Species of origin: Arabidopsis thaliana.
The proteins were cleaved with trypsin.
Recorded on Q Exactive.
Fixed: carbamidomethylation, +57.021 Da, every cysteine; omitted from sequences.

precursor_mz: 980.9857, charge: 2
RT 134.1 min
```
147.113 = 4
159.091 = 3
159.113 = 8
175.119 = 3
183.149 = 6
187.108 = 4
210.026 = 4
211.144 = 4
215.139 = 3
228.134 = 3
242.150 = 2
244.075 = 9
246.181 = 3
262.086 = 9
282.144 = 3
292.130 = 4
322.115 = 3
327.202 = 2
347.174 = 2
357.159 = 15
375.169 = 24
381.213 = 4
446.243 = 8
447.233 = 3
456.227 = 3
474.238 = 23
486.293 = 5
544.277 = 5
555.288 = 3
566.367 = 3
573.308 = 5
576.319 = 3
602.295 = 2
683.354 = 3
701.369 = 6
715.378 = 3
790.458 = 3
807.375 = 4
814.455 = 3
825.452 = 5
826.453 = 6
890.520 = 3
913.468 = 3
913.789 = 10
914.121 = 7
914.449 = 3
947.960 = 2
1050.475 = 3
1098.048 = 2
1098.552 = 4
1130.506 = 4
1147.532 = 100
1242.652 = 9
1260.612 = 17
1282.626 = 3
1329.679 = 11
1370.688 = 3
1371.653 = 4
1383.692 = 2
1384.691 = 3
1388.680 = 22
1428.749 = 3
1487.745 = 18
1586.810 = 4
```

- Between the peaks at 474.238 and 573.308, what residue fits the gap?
  Here the gap is 99.070, a match for valine (V) with its residue mass of 99.068.

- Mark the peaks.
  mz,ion
175.12,y1 +R
447.23,y4 +SNA
807.38,y7 +SCL
1050.48,y9 +GW
1147.53,y10 +P
1260.61,y11 +I
1388.68,y12 +Q
1487.75,y13 +V
1586.81,y14 +V
262.09,b2 +CT
375.17,b3 +L
474.24,b4 +V
573.31,b5 +V
701.37,b6 +Q
814.46,b7 +I
1130.51,y10-NH3
1371.65,y12-NH3
244.08,b2-H2O
357.16,b3-H2O
456.23,b4-H2O
683.35,b6-H2O
347.17,a3
446.24,a4
183.15,internal-IP-CO
211.14,internal-IP
215.14,internal-TL
228.13,internal-VQ
242.15,internal-QI
327.20,internal-VVQ
159.09,immonium W

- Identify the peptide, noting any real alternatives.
  CTLVVQIPGWSCLSNAR (90%)

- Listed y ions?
  y1, y4, y7, y9, y10, y11, y12, y13 and y14.

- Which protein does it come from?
  (thale cress) hypothetical protein (AT9943_LOCUS3624, A0A7G2DZW6), residues 213 to 229; the same sequence is also encoded elsewhere (other genes: 3).

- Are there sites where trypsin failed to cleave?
  It has none.

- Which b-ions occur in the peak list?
  b2, b3, b4, b5, b6 and b7.